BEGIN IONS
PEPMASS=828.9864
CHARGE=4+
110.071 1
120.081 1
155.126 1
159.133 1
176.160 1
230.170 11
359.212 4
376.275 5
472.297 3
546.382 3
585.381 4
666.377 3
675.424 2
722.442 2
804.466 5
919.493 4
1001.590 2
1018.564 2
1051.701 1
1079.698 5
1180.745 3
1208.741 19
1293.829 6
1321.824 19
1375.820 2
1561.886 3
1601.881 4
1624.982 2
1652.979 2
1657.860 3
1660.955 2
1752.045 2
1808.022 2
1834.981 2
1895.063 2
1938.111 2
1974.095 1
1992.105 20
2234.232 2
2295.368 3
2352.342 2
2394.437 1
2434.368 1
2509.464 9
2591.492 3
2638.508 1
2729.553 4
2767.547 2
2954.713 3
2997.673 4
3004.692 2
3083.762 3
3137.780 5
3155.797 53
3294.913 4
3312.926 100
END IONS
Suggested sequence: (tmt)-ELLHK(tmt)ELPSFVGEK(tmt)VDEEGLK(tmt) 99%
Monoisotopic mass: 3311.9152 Da | Share of listed intensity explained: 73% | Bond coverage: 18 of 20 | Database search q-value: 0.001 | Protein match: Protein S100-A2 (S100A2, P29034) | Residues: 37-57 | Observed mass: 3311.916 Da | Order taken from the database: G12-E13, G19-L20
Ion assignments:
110.071,immonium H
120.081,immonium F
230.170,intact tag
359.212,b(1)
376.275,y(1)
472.297,b(2)
546.382,y(3)
585.381,b(3)
675.424,y(4)
722.442,b(4)
804.466,y(5)
919.493,y(6)
1018.564,y(7)
1051.701,a(5)
1079.698,b(5)
1180.745,a(6)
1208.741,b(6)
1293.829,a(7)
1321.824,b(7)
1375.820,y(8)
1561.886,y(10)
1624.982,a(10)
1652.979,b(10)
1660.955,y(11)
1752.045,b(11)
1808.022,y(12)
1895.063,y(13)
1938.111,b(13)
1974.095,y(14)-H2O
1992.105,y(14)
2234.232,y(16)
2295.368,b(14)
2394.437,b(15)
2509.464,b(16)
2591.492,y(17)
2638.508,b(17)
2767.547,b(18)
2954.713,y(20)
3312.926,precursor

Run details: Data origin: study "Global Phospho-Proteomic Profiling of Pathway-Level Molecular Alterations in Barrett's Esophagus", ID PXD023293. The sample comes from Homo sapiens. Experimental condition: material: esophageal biopsy; multiplexed: Barrett's esophagus, paired adjacent normal and non-Barrett's control biopsies. Enzyme: trypsin. MS instrument: Q Exactive HF-X. These are deconvoluted peaks, so an ion of higher charge, the precursor included, can appear at its 1+ m/z.